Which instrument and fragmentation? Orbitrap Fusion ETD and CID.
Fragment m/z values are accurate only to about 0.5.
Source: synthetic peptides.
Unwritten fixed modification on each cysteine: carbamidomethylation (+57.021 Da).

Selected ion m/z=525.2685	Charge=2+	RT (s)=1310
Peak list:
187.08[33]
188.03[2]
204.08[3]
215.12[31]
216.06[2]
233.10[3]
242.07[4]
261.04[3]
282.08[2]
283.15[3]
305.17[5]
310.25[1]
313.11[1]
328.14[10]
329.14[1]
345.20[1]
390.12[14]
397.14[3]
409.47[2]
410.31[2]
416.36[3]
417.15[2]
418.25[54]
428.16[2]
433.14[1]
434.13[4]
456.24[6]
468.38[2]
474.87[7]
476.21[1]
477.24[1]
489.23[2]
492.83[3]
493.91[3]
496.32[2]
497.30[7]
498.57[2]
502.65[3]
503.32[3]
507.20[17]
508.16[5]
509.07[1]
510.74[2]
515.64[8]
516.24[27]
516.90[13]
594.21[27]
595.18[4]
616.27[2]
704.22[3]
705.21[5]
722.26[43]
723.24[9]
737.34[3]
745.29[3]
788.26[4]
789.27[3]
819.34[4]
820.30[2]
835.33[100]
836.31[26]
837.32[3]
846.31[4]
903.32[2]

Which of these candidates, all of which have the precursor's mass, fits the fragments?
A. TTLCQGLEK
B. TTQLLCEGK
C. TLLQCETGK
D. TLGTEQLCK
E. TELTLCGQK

C, TLLQCETGK. b and y ions with a match: 3 for A, 5 for B, 15 for C, 7 for D and 4 for E.

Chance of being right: 0.99
Ions assigned:
- 835.33: y7
- 418.25: y7^2
- 722.26: y6
- 187.08: a2
- 215.12: b2
- 516.24: precursor-H2O^2
- 594.21: y5
- 836.31: y7 M+1
- 328.14: b3
- 723.24: y6 M+1
- 474.87: y8^2
- 456.24: b4
- 305.17: y3
- 705.21: y6-NH3
- 434.13: y4
- 595.18: y5 M+1
- 846.31: b7
- 745.29: b6
- 704.22: y6-H2O
- 204.08: y2
- 616.27: b5